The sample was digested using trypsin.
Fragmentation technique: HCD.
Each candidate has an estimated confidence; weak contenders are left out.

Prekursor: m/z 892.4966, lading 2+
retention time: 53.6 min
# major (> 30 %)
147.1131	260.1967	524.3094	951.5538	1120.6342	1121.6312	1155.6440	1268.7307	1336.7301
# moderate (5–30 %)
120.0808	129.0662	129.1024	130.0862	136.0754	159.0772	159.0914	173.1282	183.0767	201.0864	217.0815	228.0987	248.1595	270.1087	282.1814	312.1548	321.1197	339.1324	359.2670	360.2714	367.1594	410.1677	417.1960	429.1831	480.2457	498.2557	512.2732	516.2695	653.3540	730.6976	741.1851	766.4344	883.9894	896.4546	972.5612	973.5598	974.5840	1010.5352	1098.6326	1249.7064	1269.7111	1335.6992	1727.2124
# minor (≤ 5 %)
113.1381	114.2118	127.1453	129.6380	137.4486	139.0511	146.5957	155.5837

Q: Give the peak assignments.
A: y_1+ = 147.1131; y_2+ = 260.1967; y_4+ = 524.3094; y_5+ = 653.3540; y_6+ = 766.4344; y_8+ = 951.5538; y_9+ = 1098.6326; y_10+ = 1155.6440; y_11+ = 1268.7307; b_5+ = 516.2695; y_1-H2O+ = 129.1024; y_1-NH3+ = 130.0862; b_3-H2O+ = 282.1814; b_5-H2O+ = 498.2557; parent-NH3++ = 883.9894; SE internal = 217.0815; SLSE internal = 417.1960; F immonium = 120.0808; Y immonium = 136.0754

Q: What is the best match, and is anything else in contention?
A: VSLSEIGFGKLETYIK (0.99)